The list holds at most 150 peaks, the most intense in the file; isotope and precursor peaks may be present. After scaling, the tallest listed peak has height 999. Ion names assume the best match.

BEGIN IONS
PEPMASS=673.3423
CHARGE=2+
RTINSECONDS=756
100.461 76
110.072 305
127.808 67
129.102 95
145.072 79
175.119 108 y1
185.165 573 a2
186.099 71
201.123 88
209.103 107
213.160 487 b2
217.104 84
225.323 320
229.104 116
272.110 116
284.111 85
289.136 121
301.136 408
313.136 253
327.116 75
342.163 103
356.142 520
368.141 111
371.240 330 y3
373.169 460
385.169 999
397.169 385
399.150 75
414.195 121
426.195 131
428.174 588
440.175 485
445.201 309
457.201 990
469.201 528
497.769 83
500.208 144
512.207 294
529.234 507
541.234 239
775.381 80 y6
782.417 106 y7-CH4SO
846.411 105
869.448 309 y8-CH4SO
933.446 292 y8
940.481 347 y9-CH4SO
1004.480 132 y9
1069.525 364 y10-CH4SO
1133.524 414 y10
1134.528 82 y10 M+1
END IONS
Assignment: LVEASAM[Oxidation]QEPVR (confidence 99%)
Modifications: oxidation on M7
Elemental formula: C56H96N16O20S
Theoretical neutral mass: 1344.6708 Da
Error: -0.5 ppm
Bond coverage: 6 of 11
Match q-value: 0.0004

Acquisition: Sample species: Mus musculus. The sample: strain: NIH3T3; material: cell lysate; extract: biotinylated 20(S)-hydroxycholesterol probe pulldown. Digest: trypsin. The data were collected using HCD fragmentation.